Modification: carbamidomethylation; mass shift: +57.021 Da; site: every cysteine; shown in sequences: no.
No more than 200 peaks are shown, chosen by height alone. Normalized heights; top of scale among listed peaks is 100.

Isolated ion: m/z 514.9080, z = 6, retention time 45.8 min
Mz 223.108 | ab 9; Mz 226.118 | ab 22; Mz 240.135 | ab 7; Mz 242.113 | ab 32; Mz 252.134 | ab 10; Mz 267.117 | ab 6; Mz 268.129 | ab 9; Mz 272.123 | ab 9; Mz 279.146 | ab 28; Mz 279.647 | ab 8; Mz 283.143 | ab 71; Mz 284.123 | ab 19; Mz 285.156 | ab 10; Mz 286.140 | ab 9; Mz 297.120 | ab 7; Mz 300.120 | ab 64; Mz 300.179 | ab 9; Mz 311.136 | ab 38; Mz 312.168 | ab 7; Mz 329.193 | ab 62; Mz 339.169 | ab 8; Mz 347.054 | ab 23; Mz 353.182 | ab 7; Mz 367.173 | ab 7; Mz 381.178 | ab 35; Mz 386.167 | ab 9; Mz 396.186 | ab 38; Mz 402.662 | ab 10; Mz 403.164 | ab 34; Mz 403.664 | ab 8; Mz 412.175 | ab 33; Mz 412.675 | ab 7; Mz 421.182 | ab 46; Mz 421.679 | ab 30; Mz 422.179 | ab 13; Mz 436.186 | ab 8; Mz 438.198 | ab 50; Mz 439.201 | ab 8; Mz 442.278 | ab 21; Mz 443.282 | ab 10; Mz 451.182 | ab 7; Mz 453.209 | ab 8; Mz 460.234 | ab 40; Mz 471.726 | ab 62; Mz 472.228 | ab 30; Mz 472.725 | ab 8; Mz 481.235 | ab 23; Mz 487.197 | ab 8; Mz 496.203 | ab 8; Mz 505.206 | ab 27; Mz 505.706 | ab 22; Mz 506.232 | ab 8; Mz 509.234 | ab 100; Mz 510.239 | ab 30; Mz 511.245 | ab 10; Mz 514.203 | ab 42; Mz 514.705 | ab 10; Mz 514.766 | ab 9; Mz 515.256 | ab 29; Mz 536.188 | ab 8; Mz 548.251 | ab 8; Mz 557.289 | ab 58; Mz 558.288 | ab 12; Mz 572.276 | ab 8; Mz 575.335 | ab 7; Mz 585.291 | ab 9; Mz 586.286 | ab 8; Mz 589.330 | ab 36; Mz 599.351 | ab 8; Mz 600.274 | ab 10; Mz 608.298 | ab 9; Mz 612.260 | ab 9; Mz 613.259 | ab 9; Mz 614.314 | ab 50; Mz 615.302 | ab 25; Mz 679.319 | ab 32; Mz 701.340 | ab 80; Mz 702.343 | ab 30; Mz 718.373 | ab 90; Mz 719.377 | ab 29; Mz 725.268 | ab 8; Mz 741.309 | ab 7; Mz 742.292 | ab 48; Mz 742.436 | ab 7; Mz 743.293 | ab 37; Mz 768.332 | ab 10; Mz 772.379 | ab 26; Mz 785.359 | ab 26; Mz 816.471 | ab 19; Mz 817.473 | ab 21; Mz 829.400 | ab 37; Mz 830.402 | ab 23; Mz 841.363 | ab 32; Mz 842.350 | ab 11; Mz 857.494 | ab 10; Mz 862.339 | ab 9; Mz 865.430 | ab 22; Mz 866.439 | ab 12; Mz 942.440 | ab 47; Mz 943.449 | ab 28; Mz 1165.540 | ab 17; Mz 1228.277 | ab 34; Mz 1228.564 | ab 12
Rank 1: GLP(ox)GPP(ox)GAP(ox)GPQGFQGPPGEP(ox)GEP(ox)GASGPMGPR (confidence 20%); alternatively GLP(ox)GPPGAP(ox)GPQGFQGPP(ox)GEP(ox)GEP(ox)GASGPMGPR (confidence 10%)
The doubt is over which residue is modified.
Precursor neutral mass: 3083.404 Da
Identified fragments, taking the likeliest candidate: 509.234 is int P(ox)GPP(ox)GA, 701.340 is y7+, 300.120 is int GEP(ox), 329.193 is y3+, 471.726 is y10++, 557.289 is y5+, 438.198 is int P(ox)GPP(ox)G, 614.314 is y6+, 942.440 is y10+, 460.234 is y4+, 396.186 is int P(ox)GPQ, 829.400 is y9+, 381.178 is int P(ox)GPP(ox), 242.113 is int P(ox)GA, 472.228 is y10++ M+1, 702.343 is y7+ M+1, 510.239 is int P(ox)GPP(ox)GA M+1, 943.449 is y10+ M+1, 279.146 is y5++, 772.379 is y8+, 830.402 is y9+ M+1, 284.123 is int PGE, 558.288 is y5+ M+1, 600.274 is int P(ox)GPQGF, 511.245 is int P(ox)GPP(ox)GA M+2, 252.134 is int GPP, 386.167 is int P(ox)GASG, 268.129 is int P(ox)GP, 608.298 is b7+, 439.201 is int P(ox)GPP(ox)G M+1, 472.725 is y10++ M+2, 453.209 is int P(ox)GPQG, 279.647 is y5++ M+1, 339.169 is int PP(ox)GA, 312.168 is y3-NH3+

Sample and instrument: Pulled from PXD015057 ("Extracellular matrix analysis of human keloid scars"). The sample comes from Homo sapiens. Sample conditions: material: dermis (de-epithelialized skin); extract: 4 M guanidine hydrochloride (integral ECM fraction). Enzymatic digestion was performed using trypsin. Acquisition instrument: Q Exactive.